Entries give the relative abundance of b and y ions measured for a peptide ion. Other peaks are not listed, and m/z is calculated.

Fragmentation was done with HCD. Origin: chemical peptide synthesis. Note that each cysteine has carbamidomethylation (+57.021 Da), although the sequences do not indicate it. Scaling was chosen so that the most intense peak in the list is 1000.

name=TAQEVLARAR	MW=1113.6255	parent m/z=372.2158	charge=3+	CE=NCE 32
MZ & Abundance & Ion \\
173.09 & 150 & b2 \\
175.12 & 1000 & y1 \\
237.15 & 40 & y4(2+) \\
246.16 & 80 & y2 \\
293.69 & 100 & y5(2+) \\
343.23 & 230 & y6(2+) \\
407.75 & 320 & y7(2+) \\
471.78 & 510 & y8(2+) \\
473.29 & 130 & y4 \\
507.30 & 380 & y9(2+) \\
586.38 & 140 & y5 \\
685.45 & 70 & y6 \\
814.49 & 50 & y7 \\

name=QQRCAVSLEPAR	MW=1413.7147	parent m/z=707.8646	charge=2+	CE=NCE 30
MZ & Abundance & Ion \\
175.12 & 450 & y1 \\
257.12 & 40 & b2 \\
343.21 & 1000 & y3 \\
413.23 & 50 & b3 \\
472.25 & 150 & y4 \\
579.81 & 40 & y10(2+) \\
585.34 & 40 & y5 \\
643.84 & 50 & y11(2+) \\
672.37 & 280 & y6 \\
743.36 & 30 & b6 \\
771.44 & 120 & y7 \\
842.47 & 60 & y8 \\
943.48 & 110 & b8 \\
1002.50 & 210 & y9 \\
1072.52 & 810 & b9 \\
1240.61 & 170 & b11 \\

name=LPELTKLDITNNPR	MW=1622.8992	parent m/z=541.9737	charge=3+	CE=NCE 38
MZ & Abundance & Ion \\
175.12 & 160 & y1 \\
211.14 & 120 & b2 \\
272.17 & 350 & y2 \\
301.16 & 20 & y5(2+) \\
340.19 & 370 & b3 \\
341.71 & 50 & b6(2+) \\
386.21 & 180 & y3 \\
453.27 & 20 & b4 \\
455.77 & 40 & b8(2+) \\
500.26 & 480 & y4 \\
535.80 & 270 & y9(2+) \\
554.32 & 30 & b5 \\
586.33 & 170 & y10(2+) \\
601.31 & 1000 & y5 \\
642.87 & 140 & y11(2+) \\
682.41 & 90 & b6 \\
707.39 & 210 & y12(2+) \\
714.39 & 610 & y6 \\
755.91 & 110 & y13(2+) \\
829.42 & 830 & y7 \\
910.52 & 40 & b8 \\
942.50 & 660 & y8 \\
1070.60 & 180 & y9 \\
1171.64 & 140 & y10 \\
1284.73 & 40 & y11 \\

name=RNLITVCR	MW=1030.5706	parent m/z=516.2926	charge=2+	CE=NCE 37
MZ & Abundance & Ion \\
175.12 & 1000 & y1 \\
249.16 & 30 & b4(2+) \\
271.15 & 120 & b2 \\
299.69 & 80 & b5(2+) \\
335.15 & 120 & y2 \\
384.24 & 180 & b3 \\
434.22 & 110 & y3 \\
497.32 & 310 & b4 \\
535.27 & 400 & y4 \\
598.37 & 420 & b5 \\
648.35 & 300 & y5 \\
697.44 & 350 & b6 \\
761.43 & 320 & y6 \\
857.47 & 120 & b7 \\
875.48 & 550 & y7 \\

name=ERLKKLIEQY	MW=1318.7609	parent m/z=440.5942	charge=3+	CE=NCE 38
MZ & Abundance & Ion \\
182.08 & 1000 & y1 \\
286.15 & 230 & b2 \\
328.22 & 260 & b5(2+) \\
384.76 & 430 & b6(2+) \\
399.24 & 110 & b3 \\
441.30 & 370 & b7(2+) \\
505.82 & 200 & b8(2+) \\
527.33 & 400 & b4 \\
569.85 & 40 & b9(2+) \\
655.42 & 380 & b5 \\
768.51 & 230 & b6 \\
881.59 & 50 & b7 \\
1010.64 & 10 & b8 \\

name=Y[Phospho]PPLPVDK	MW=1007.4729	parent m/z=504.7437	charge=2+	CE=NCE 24
MZ & Abundance & Ion \\
147.11 & 30 & y1 \\
262.14 & 30 & y2 \\
334.70 & 120 & y6(2+) \\
341.09 & 290 & b2 \\
383.23 & 420 & y7(2+) \\
438.14 & 30 & b3 \\
458.26 & 400 & y4 \\
551.23 & 120 & b4 \\
571.34 & 50 & y5 \\
668.40 & 1000 & y6 \\
765.45 & 60 & y7 \\

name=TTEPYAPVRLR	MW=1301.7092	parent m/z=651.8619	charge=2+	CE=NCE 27
MZ & Abundance & Ion \\
175.12 & 110 & y1 \\
203.10 & 50 & b2 \\
288.20 & 20 & y2 \\
320.72 & 20 & y5(2+) \\
356.23 & 30 & y6(2+) \\
486.29 & 1000 & y8(2+) \\
550.81 & 140 & y9(2+) \\
601.34 & 50 & y10(2+) \\
640.43 & 130 & y5 \\
663.30 & 30 & b6 \\
711.46 & 30 & y6 \\
874.53 & 20 & y7 \\
971.58 & 120 & y8 \\
1015.52 & 20 & b9 \\
1100.62 & 50 & y9 \\
1128.60 & 70 & b10 \\

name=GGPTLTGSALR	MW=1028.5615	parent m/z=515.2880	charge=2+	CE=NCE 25
MZ & Abundance & Ion \\
175.12 & 40 & y1 \\
212.10 & 50 & b3 \\
288.20 & 20 & y2 \\
313.15 & 160 & b4 \\
359.24 & 40 & y3 \\
426.23 & 280 & b5 \\
446.27 & 70 & y4 \\
458.27 & 1000 & y9(2+) \\
486.78 & 30 & y10(2+) \\
503.29 & 510 & y5 \\
527.28 & 100 & b6 \\
604.34 & 950 & y6 \\
717.43 & 230 & y7 \\
818.47 & 80 & y8 \\

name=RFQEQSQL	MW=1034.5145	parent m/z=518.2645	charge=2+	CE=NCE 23
MZ & Abundance & Ion \\
132.10 & 270 & y1 \\
260.16 & 150 & y2 \\
304.18 & 100 & b2 \\
345.17 & 310 & b5(2+) \\
347.19 & 140 & y3 \\
388.69 & 320 & b6(2+) \\
432.24 & 280 & b3 \\
561.28 & 370 & b4 \\
689.34 & 1000 & b5 \\
776.37 & 520 & b6 \\
904.43 & 570 & b7 \\

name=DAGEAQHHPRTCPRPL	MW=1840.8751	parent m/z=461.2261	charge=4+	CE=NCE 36
MZ & Abundance & Ion \\
132.10 & 30 & y1 \\
187.07 & 260 & b2 \\
229.15 & 30 & y2 \\
244.09 & 20 & b3 \\
378.54 & 10 & y9(3+) \\
424.22 & 80 & y10(3+) \\
450.25 & 20 & y7(2+) \\
466.91 & 10 & y11(3+) \\
490.59 & 220 & y12(3+) \\
498.77 & 470 & y8(2+) \\
533.60 & 90 & y13(3+) \\
552.61 & 1000 & y14(3+) \\
567.30 & 340 & y9(2+) \\
576.29 & 90 & y15(3+) \\
635.83 & 260 & y10(2+) \\
699.86 & 80 & y11(2+) \\
735.38 & 130 & y12(2+) \\

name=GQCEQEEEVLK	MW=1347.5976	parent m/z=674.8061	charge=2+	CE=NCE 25
MZ & Abundance & Ion \\
147.11 & 250 & y1 \\
186.09 & 730 & b2 \\
260.20 & 310 & y2 \\
346.12 & 320 & b3 \\
359.27 & 150 & y3 \\
475.16 & 100 & b4 \\
488.31 & 150 & y4 \\
582.27 & 1000 & y9(2+) \\
603.22 & 50 & b5 \\
617.35 & 190 & y5 \\
646.30 & 40 & y10(2+) \\
732.26 & 40 & b6 \\
746.39 & 290 & y6 \\
861.30 & 20 & b7 \\
874.45 & 310 & y7 \\
990.35 & 30 & b8 \\
1003.49 & 350 & y8 \\
1089.42 & 50 & b9 \\
1163.52 & 730 & y9 \\
1202.50 & 40 & b10 \\

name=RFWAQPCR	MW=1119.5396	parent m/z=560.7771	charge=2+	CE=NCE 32
MZ & Abundance & Ion \\
175.12 & 470 & y1 \\
304.18 & 70 & b2 \\
335.15 & 20 & y2 \\
432.20 & 240 & y3 \\
490.26 & 110 & b3 \\
560.26 & 180 & y4 \\
631.30 & 230 & y5 \\
689.35 & 1000 & b5 \\
817.38 & 390 & y6 \\
946.44 & 200 & b7 \\
964.45 & 630 & y7 \\

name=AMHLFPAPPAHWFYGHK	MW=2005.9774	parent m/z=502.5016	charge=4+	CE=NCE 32
MZ & Abundance & Ion \\
147.11 & 80 & y1 \\
284.17 & 50 & y2 \\
300.65 & 30 & b5(2+) \\
340.14 & 200 & b3 \\
341.19 & 50 & y3 \\
349.18 & 230 & b6(2+) \\
384.70 & 30 & b7(2+) \\
413.87 & 100 & y10(3+) \\
453.23 & 230 & b4 \\
469.90 & 20 & y12(3+) \\
487.74 & 170 & y7(2+) \\
504.26 & 70 & y4 \\
523.25 & 60 & y8(2+) \\
571.78 & 430 & y9(2+) \\
600.30 & 560 & b5 \\
602.31 & 50 & y15(3+) \\
620.31 & 1000 & y10(2+) \\
651.32 & 100 & y5 \\
655.83 & 40 & y11(2+) \\
697.35 & 30 & b6 \\
704.35 & 20 & y12(2+) \\
768.39 & 130 & b7 \\
837.40 & 130 & y6 \\
974.46 & 40 & y7 \\
1045.50 & 40 & y8 \\
1142.55 & 70 & y9 \\

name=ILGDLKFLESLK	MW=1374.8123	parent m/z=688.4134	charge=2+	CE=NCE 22
MZ & Abundance & Ion \\
147.11 & 200 & y1 \\
227.18 & 310 & b2 \\
260.20 & 60 & y2 \\
284.20 & 10 & b3 \\
347.23 & 310 & y3 \\
399.22 & 300 & b4 \\
476.27 & 70 & y4 \\
489.31 & 70 & y8(2+) \\
512.31 & 120 & b5 \\
546.82 & 50 & y9(2+) \\
558.82 & 20 & b10(2+) \\
575.33 & 1000 & y10(2+) \\
589.36 & 60 & y5 \\
631.87 & 590 & y11(2+) \\
640.40 & 130 & b6 \\
736.42 & 290 & y6 \\
787.47 & 70 & b7 \\
864.52 & 220 & y7 \\
900.56 & 50 & b8 \\
977.60 & 170 & y8 \\
1029.60 & 180 & b9 \\
1092.63 & 20 & y9 \\
1116.63 & 50 & b10 \\
1149.65 & 450 & y10 \\
1229.71 & 130 & b11 \\